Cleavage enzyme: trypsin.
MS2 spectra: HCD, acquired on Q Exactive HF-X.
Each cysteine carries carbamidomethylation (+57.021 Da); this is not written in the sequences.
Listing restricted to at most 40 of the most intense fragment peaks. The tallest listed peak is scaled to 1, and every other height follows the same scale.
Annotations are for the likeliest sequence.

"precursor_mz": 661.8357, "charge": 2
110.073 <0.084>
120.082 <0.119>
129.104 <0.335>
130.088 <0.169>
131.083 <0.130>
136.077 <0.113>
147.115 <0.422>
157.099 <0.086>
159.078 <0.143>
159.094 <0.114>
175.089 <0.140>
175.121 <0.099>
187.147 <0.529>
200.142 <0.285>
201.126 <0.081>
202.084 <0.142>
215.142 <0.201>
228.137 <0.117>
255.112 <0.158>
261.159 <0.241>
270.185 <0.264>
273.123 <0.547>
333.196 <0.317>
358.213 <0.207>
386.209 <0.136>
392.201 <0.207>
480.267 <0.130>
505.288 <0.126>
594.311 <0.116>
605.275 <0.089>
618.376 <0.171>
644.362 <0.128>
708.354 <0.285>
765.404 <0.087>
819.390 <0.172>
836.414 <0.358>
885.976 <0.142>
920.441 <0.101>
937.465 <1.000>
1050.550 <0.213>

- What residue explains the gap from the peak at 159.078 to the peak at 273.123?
  The separation is 114.045, consistent with asparagine (N) at residue mass 114.043.

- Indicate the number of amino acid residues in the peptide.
  Length: 11 residues.

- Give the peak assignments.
  imm(F) (120.082) | y1-H2O (129.104) | y1-NH3 (130.088) | a2 (131.083) | y1 (147.115) | b2 (159.078) | imm(W) (159.094) | LT-CO internal (187.147) | NL-CO internal (200.142) | SN internal (202.084) | LT internal (215.142) | NL internal (228.137) | b3-H2O (255.112) | b3 (273.123) | y2 (333.196) | a4 (358.213) | b4 (386.209) | y3 (480.267) | y4 (594.311) | y5 (708.354) | y6-NH3 (819.390) | y6 (836.414) | y7-NH3 (920.441) | y7 (937.465) | y8 (1050.550)

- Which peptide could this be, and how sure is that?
  ASNLTQNNFWK
Certainty: 99%

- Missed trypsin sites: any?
  Missed cleavages: none.

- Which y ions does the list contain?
  y1, y2, y3, y4, y5, y6, y7 and y8.

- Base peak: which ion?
  Assignment for m/z 937.465: y7, i.e. the last 7 residues (TQNNFWK), charge 1+.